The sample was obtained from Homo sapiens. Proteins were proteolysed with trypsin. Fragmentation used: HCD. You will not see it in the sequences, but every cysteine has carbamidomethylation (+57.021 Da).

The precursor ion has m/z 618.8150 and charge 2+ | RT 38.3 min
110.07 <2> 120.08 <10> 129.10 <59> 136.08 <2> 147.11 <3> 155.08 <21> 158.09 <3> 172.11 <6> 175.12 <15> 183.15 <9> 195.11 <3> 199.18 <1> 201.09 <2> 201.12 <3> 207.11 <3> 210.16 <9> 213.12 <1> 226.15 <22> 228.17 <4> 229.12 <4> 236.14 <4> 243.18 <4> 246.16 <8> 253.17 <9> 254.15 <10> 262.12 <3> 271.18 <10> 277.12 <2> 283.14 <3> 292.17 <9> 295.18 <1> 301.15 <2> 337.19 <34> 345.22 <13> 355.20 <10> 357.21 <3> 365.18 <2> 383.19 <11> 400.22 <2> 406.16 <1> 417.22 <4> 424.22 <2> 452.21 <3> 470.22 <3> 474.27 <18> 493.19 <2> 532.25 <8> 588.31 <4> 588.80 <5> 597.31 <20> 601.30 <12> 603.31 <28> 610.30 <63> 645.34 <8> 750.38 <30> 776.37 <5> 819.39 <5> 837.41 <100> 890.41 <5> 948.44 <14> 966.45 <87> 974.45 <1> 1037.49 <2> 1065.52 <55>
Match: (carb)-KVESFEEVAR (99%)
Elemental formula: C53H85N15O19
Calculated monoisotopic mass: 1235.6146 Da
Explained intensity: 64%
Cleavages seen: 9 of 9
Precursor neutral mass: 1235.615 Da
Order taken from the database: none
Fragment matches: 120.08 immonium F, 158.09 y1-NH3, 172.11 b1, 175.12 y1, 201.12 VE-CO internal, 229.12 VE internal, 243.18 a2, 246.16 y2, 253.17 b2-H2O, 254.15 b2-NH3, 271.18 b2, 277.12 FE internal, 345.22 y3, 383.19 b3-NH3, 400.22 b3, 406.16 FEE internal, 470.22 b4-NH3, 474.27 y4, 493.19 ESFE internal, 603.31 y5, 610.30 precursor-NH3++, 750.38 y6, 819.39 y7-H2O, 837.41 y7, 948.44 y8-H2O, 966.45 y8, 974.45 b8-NH3, 1065.52 y9